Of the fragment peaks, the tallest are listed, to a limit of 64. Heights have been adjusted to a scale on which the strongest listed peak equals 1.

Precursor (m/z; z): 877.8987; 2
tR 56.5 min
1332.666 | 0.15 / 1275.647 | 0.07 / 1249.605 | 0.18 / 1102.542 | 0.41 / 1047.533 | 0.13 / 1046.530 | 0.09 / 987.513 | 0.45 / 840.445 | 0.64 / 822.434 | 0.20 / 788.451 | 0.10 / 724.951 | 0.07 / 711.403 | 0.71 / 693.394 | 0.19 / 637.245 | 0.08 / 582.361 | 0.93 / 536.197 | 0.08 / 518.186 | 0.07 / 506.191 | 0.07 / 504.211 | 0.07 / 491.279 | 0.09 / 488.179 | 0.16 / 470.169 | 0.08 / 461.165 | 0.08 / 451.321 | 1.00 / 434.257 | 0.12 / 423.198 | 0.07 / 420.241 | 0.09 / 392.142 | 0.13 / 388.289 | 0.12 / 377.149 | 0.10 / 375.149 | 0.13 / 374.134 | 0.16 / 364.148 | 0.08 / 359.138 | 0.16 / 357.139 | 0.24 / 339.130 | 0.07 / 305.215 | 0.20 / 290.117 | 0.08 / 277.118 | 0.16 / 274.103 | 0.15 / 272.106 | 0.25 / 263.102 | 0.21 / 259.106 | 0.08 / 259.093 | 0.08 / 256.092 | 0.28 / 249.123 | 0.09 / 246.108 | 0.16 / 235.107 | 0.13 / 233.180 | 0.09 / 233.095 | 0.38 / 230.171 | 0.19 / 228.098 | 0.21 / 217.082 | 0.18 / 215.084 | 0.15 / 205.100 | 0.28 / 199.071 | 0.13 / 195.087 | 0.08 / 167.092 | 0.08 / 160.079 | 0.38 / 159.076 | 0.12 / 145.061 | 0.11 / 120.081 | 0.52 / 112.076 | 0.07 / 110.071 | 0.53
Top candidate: MTGSEFDFEEMK(+304.21)
Probability correct: 0.99
Formula: C70[13C]7H116N14[15N]2O26S2
Calculated mass: 1753.7864 Da
Bonds covered: 10 of 11
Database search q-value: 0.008
Residues the ladder does not order: M1-T2
Ions assigned: {"y1": 451.321, "y2": 582.361, "y3": 711.403, "y4": 840.445, "y5": 987.513, "y6": 1102.542, "y7": 1249.605, "b2": 233.095, "b3": 290.117, "b4": 377.149, "b5": 506.191, "y3-H2O": 693.394, "y4-H2O": 822.434, "b2-H2O": 215.084, "b3-H2O": 272.106, "b4-H2O": 359.138, "b5-H2O": 488.179, "a2": 205.100, "int(GS)": 145.061, "int(TG)": 159.076, "int(SE-H2O)": 199.071, "int(SE)": 217.082, "int(TGS-H2O)": 228.098, "int(FD-CO)": 235.107, "int(TGS)": 246.108, "int(EF-CO)": 249.123, "int(GSE-H2O)": 256.092, "int(EE)": 259.093, "int(EF-H2O)": 259.106, "int(FD)": 263.102, "int(GSE)": 274.103, "int(EF)": 277.118, "int(SEF)": 364.148, "int(EFD-H2O)": 374.134, "int(TGSE)": 375.149, "int(EFD)": 392.142, "imm F": 120.081, "cleaved tag": 305.215}

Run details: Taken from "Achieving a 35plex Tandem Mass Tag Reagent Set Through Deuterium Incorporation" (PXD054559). The sample under study is from Homo sapiens. Conditions of this sample: material: cells. Protease: trypsin. Ion dissociation was performed by HCD.